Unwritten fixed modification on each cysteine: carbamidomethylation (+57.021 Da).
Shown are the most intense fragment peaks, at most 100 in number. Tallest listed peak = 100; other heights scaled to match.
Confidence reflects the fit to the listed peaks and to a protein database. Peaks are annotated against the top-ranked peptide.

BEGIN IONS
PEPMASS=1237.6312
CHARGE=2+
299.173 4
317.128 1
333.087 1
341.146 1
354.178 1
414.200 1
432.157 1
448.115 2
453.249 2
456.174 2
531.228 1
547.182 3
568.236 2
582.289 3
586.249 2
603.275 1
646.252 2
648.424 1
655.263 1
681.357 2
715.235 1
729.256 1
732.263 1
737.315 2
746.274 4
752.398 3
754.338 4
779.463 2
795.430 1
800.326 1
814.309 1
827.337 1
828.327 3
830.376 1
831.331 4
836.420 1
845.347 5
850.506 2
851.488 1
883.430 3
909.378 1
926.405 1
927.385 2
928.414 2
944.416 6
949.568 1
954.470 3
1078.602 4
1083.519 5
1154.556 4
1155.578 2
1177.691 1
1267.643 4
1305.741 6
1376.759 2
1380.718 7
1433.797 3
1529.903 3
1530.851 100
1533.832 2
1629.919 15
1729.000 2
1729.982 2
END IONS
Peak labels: y16 (1530.851); y17 (1629.919); y13 (1305.741); b9 (944.416); b8 (845.347); b3 (299.173); b7 (746.274); y10 (1078.602); y15 (1433.797); b8-NH3 (828.327); y8 (850.506); b9-NH3 (927.385); y18 (1729.000); b6-H2O (568.236); int DDGC (448.115); b6 (586.249); int PGAGAV (453.249); y7 (779.463); y14 (1376.759); y9 (949.568); b9-H2O (926.405); int GCV (317.128); b7-NH3 (729.256); int DGC (333.087); y11 (1177.691); y6 (648.424); int DGCV (432.157); b4 (414.200); b8-H2O (827.337); int PGAGA (354.178)
Call: NAIDDGCVVPGAGAVEVAMAEALIK(+4)
Est. probability: 99%
Competing matches: none
Elemental formula: C105H172[2H]4N28O36S2; Calculated mass: 2473.2495 Da; Mass error: -0.6 ppm; Backbone bonds with an ion: 15 of 24; Observed mass: 2473.248 Da; Residues whose order the peaks leave open: N1-I3, D5-G6, G13-A14, A20-K25

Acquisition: The biological material was derived from Homo sapiens. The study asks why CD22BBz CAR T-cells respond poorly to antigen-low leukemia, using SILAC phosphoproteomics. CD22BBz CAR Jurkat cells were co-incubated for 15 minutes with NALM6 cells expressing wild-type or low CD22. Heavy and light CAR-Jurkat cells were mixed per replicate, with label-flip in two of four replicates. Digested with trypsin. Spectra were acquired on Q Exactive HF-X. Note that fragments of known charge are reported as if singly charged.